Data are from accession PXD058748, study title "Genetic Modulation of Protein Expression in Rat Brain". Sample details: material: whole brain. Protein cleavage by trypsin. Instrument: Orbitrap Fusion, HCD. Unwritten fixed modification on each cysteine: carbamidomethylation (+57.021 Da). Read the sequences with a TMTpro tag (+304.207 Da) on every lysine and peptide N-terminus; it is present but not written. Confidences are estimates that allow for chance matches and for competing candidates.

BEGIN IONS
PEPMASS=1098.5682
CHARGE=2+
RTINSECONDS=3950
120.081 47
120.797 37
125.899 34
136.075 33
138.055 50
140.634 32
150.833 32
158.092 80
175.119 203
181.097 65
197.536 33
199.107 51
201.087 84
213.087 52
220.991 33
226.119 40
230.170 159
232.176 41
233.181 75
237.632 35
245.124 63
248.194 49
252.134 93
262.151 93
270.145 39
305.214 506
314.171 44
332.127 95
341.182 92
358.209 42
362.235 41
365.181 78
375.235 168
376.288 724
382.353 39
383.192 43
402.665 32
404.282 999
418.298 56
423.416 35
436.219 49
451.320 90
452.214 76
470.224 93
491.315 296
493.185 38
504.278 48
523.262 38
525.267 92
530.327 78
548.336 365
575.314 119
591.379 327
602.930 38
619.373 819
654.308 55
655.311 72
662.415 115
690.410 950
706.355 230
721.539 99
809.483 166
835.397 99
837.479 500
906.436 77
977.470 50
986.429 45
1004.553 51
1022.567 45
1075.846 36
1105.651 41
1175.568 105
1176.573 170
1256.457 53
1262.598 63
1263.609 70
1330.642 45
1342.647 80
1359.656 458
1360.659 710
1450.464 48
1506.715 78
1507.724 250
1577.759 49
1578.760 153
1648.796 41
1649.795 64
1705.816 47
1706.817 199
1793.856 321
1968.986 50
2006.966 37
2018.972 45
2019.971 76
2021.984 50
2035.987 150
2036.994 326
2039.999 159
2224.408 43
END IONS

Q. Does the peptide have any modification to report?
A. No, none to report.

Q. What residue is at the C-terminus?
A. R = arginine.

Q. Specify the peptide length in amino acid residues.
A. Length: 19 residues.

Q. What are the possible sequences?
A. VSGAAFPSPTAAEMAEISR, 99%

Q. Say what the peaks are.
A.
120.081,imm(F)
158.092,y1-NH3
175.119,y1
181.097,internal PT-H2O
199.107,internal PT
201.087,internal AE
245.124,y2-NH3
252.134,internal PTA-H2O
262.151,y2
270.145,internal PTA
305.214,intact tag
314.171,internal AEI
332.127,internal AEM
341.182,internal PTAA
358.209,y3-NH3
375.235,y3
376.288,a1
383.192,internal PSPT
404.282,b1
470.224,internal PTAAE
491.315,b2
504.278,y4
525.267,internal PSPTAA
530.327,b3-H2O
548.336,b3
575.314,y5
591.379,a4
619.373,b4
662.415,a5
690.410,b5
706.355,y6
809.483,a6
835.397,y7
837.479,b6
906.436,y8
977.470,y9
1175.568,y11
1262.598,y12
1263.609,y12 M+1
1359.656,y13
1360.659,y13 M+1
1506.715,y14
1577.759,y15
1648.796,y16
1649.795,y16 M+1
1705.816,y17

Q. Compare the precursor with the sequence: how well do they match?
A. +0.1 ppm, based on a calculated m/z of 1098.5681.

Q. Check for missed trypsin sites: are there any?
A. No.

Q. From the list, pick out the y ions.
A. y1, y2, y3, y4, y5, y6, y7, y8, y9, y11, y12, y13, y14, y15, y16 and y17.